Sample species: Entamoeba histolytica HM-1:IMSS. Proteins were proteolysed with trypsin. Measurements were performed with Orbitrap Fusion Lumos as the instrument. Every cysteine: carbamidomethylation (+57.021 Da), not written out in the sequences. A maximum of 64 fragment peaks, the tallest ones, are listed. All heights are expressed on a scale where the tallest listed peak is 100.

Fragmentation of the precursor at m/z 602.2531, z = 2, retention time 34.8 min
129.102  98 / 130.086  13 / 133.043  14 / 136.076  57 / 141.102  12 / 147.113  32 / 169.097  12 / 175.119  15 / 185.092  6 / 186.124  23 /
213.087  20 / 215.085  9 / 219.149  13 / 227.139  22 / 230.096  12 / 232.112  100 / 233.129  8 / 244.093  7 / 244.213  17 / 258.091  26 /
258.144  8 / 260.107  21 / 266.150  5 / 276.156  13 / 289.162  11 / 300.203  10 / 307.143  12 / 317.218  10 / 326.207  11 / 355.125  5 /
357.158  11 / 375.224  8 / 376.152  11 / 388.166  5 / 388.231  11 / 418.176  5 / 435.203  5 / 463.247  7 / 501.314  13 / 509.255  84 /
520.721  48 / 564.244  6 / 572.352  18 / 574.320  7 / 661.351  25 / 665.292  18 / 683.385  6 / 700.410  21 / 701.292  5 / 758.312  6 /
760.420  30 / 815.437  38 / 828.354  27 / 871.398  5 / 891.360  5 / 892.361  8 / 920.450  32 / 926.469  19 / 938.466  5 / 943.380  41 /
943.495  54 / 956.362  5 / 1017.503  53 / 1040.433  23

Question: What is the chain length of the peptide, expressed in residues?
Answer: Its length is 9 residues.

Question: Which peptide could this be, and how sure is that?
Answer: {"YPDYTEQCK": "confident"}

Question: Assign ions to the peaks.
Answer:
- y1-H2O, 129.102
- y1-NH3, 130.086
- imm. C(cam), 133.043
- imm. Y, 136.076
- y1, 147.113
- a2, 233.129
- y2, 307.143
- b3, 376.152
- y3-NH3, 418.176
- y3, 435.203
- y8²⁺, 520.721
- y4, 564.244
- y5, 665.292
- y6, 828.354
- y7, 943.380
- y8, 1040.433

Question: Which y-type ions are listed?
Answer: y1, y2, y3, y4, y5, y6, y7 and y8.

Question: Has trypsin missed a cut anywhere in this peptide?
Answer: There are none.

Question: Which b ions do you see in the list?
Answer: b3.

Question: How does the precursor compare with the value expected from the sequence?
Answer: theoretical_mz=602.2530; error=+0.2 ppm.